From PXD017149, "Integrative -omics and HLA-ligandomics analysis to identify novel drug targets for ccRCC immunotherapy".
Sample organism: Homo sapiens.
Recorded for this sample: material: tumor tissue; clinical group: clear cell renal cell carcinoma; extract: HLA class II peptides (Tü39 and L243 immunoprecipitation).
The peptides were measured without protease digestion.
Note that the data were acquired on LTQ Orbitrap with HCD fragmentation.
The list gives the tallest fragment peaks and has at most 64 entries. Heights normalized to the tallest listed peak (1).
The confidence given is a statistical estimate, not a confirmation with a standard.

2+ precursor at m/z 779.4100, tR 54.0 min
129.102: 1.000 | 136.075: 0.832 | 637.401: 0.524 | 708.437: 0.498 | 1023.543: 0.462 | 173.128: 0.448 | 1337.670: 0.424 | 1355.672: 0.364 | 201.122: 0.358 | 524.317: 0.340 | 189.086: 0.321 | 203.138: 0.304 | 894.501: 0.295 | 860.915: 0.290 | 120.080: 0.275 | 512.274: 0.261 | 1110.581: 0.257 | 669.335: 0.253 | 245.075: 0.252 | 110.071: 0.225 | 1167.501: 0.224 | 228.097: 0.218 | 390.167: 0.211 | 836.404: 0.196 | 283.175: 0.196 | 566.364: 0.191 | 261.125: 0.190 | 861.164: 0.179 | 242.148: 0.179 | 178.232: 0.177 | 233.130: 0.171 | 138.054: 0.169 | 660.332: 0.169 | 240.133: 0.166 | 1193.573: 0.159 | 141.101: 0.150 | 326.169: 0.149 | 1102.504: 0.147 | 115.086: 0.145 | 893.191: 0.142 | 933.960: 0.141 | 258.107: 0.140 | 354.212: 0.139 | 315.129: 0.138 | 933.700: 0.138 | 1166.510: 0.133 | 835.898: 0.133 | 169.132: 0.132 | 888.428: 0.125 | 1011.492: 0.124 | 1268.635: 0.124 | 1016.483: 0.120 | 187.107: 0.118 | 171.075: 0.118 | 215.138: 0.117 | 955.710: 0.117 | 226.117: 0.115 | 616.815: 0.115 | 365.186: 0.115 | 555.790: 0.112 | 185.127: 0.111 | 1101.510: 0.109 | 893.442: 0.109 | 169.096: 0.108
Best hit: APGKGILAADESTGSIA
ID confidence: 99%
Share of listed intensity explained: 38% | Bonds covered: 11 of 16 | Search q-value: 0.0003 | Protein's organism: Homo sapiens | Neutral mass: 1556.805 Da | Residues the ladder does not order: A1-P2, G5-I6, A9-D10, T13-G14, I16-A17
Fragment ions: a2 at 141.101, b2 at 169.096, y2-H2O at 185.127, y2 at 203.138, b3 at 226.117, int AAD at 258.107, int PGK at 283.175, b4 at 354.212, b11 2+ at 512.274, b6 at 524.317, b12 2+ at 555.790, int PGKGIL at 566.364, b7 at 637.401, b15-H2O 2+ at 669.335, b8 at 708.437, b10 at 894.501, y11-H2O at 1016.483, b11 at 1023.543, b12 at 1110.581, b14 at 1268.635, b15-H2O at 1337.670, b15 at 1355.672